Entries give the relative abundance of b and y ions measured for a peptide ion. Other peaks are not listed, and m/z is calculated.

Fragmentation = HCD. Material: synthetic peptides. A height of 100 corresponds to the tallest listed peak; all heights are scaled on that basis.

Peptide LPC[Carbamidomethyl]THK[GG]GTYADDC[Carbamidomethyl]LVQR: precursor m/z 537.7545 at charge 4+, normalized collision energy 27
905.415 = 2 (y7);
873.882 = 9 (b14^2+);
817.340 = 37 (b13^2+);
790.388 = 3 (y6);
737.325 = 38 (b12^2+);
679.812 = 17 (b11^2+);
678.976 = 4 (y16^3+);
675.361 = 11 (y5);
622.298 = 9 (b10^2+);
609.281 = 2 (b5);
586.779 = 4 (b9^2+);
545.229 = 2 (b13^3+);
515.330 = 44 (y4);
505.248 = 2 (b8^2+);
491.886 = 12 (b12^3+);
472.222 = 1 (b4);
453.543 = 4 (b11^3+);
402.246 = 100 (y3);
338.184 = 4 (y5^2+);
303.178 = 34 (y2);
258.169 = 2 (y4^2+);
211.144 = 3 (b2);
201.627 = 5 (y3^2+);
175.119 = 11 (y1)

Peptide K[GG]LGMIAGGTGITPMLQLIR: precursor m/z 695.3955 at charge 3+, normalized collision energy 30
1214.656 = 5 (b12);
1141.676 = 5 (y10);
1113.609 = 8 (b11);
1084.655 = 5 (y9);
1000.524 = 25 (b10);
971.571 = 39 (y8);
943.503 = 7 (b9);
870.523 = 100 (y7);
842.455 = 5 (b8);
785.434 = 3 (b7);
773.470 = 8 (y6);
728.412 = 8 (b6);
657.375 = 10 (b5);
656.358 = 1 (b13^2+);
642.430 = 11 (y5);
607.832 = 10 (b12^2+);
557.308 = 2 (b11^2+);
544.291 = 5 (b4);
529.346 = 8 (y4);
500.766 = 5 (b10^2+);
486.289 = 21 (y8^2+);
472.255 = 2 (b9^2+);
435.765 = 33 (y7^2+);
413.251 = 1 (b3);
401.287 = 3 (y3);
393.221 = 1 (b7^2+);
387.239 = 1 (y6^2+);
356.229 = 6 (b2);
321.719 = 1 (y5^2+);
288.203 = 3 (y2);
175.119 = 6 (y1)

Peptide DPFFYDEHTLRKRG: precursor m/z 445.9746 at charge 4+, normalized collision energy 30
784.902 = 4 (y12^2+);
711.368 = 33 (y11^2+);
670.287 = 3 (b5);
637.834 = 100 (y10^2+);
569.286 = 7 (b13^3+);
556.302 = 67 (y9^2+);
555.955 = 3 (y13^3+);
523.604 = 7 (y12^3+);
498.789 = 29 (y8^2+);
474.581 = 23 (y11^3+);
434.267 = 22 (y7^2+);
425.558 = 15 (y10^3+);
371.204 = 3 (y9^3+);
365.738 = 14 (y6^2+);
360.155 = 5 (b3);
332.861 = 11 (y8^3+);
315.214 = 1 (y5^2+);
289.847 = 9 (y7^3+)

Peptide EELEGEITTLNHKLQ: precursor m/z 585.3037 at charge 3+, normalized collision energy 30
1253.685 = 3 (y11);
1067.621 = 4 (y9);
954.537 = 17 (y8);
853.489 = 11 (y7);
812.931 = 2 (y14^2+);
804.417 = 2 (b14^2+);
752.441 = 7 (y6);
748.409 = 31 (y13^2+);
691.867 = 58 (y12^2+);
639.357 = 12 (y5);
627.346 = 100 (y11^2+);
598.835 = 10 (y10^2+);
534.314 = 23 (y9^2+);
525.314 = 8 (y4);
477.772 = 23 (y8^2+);
427.248 = 6 (y7^2+);
388.255 = 8 (y3);
376.724 = 2 (y6^2+);
372.177 = 4 (b3);
260.160 = 7 (y2);
259.092 = 27 (b2);
147.076 = 17 (y1)

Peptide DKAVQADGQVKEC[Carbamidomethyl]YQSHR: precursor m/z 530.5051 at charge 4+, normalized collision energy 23
853.389 = 11 (y14^2+);
796.872 = 17 (b14^2+);
789.360 = 72 (y13^2+);
753.841 = 56 (y12^2+);
728.357 = 28 (b7);
715.341 = 33 (b13^2+);
696.328 = 67 (y11^2+);
667.817 = 17 (y10^2+);
625.964 = 100 (y16^3+);
613.330 = 17 (b6);
603.788 = 61 (y9^2+);
603.281 = 11 (b16^3+);
602.285 = 39 (y15^3+);
574.270 = 11 (b15^3+);
569.262 = 56 (y14^3+);
554.254 = 44 (y8^2+);
542.293 = 33 (b5);
527.268 = 56 (y4);
502.897 = 44 (y12^3+);
464.554 = 100 (y11^3+);
457.222 = 6 (b9^2+);
425.685 = 11 (y6^2+);
414.235 = 44 (b4);
399.210 = 78 (y3);
364.682 = 17 (b7^2+);
315.166 = 17 (b3);
312.178 = 11 (y2);
307.169 = 17 (b6^2+);
271.650 = 39 (b5^2+);
264.138 = 6 (y4^2+);
244.129 = 39 (b2);
200.109 = 6 (y3^2+);
175.119 = 11 (y1)